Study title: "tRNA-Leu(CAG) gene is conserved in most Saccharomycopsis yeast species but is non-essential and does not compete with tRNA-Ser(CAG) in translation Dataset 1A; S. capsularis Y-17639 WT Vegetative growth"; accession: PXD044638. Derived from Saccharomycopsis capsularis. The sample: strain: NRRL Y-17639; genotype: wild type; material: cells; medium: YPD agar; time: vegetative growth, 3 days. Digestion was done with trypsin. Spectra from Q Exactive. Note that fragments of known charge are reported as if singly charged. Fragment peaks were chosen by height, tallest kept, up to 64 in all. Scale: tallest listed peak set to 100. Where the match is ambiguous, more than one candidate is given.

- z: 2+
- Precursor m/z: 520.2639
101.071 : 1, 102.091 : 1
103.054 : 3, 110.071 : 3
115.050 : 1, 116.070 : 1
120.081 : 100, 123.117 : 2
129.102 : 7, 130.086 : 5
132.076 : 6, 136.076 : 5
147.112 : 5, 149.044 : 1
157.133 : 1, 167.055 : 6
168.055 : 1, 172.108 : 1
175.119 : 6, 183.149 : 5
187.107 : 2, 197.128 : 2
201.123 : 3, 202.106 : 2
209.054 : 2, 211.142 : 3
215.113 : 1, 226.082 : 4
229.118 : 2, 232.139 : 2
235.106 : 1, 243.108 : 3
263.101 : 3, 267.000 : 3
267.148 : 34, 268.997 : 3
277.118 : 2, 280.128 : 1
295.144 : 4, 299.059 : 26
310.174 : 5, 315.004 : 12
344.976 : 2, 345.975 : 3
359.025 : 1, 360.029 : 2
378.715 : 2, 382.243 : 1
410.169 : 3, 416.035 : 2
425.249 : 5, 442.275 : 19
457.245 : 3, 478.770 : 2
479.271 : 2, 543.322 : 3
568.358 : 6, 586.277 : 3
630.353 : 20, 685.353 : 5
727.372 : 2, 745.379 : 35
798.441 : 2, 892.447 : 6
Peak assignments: 175.119 is y1 +R | 232.139 is y2 +G | 442.275 is y4 +PI | 543.322 is y5 +T | 630.353 is y6 +S | 745.379 is y7 +D | 892.447 is y8 +F | 295.144 is b2 +FF | 410.169 is b3 +D | 215.113 is y2-NH3 | 425.249 is y4-NH3 | 727.372 is y7-H2O | 267.148 is a2 | 183.149 is int. PI-CO | 211.142 is int. PI | 235.106 is int. FD-CO | 263.101 is int. FD | 120.081 is imm(F)
Possible identities:
  FFDSTPIGR [99%]
Molecular formula: C48H70N12O14 | Precursor mass error: -0.2 ppm | Matched intensity: 62% | Backbone bonds with an ion: 7 of 8 | Protein match: Bile acid-transporting ATPase (DASC09_014720, A0AAV5QHP5) | Position in protein: 1161-1169 | Neutral mass: 1038.513 Da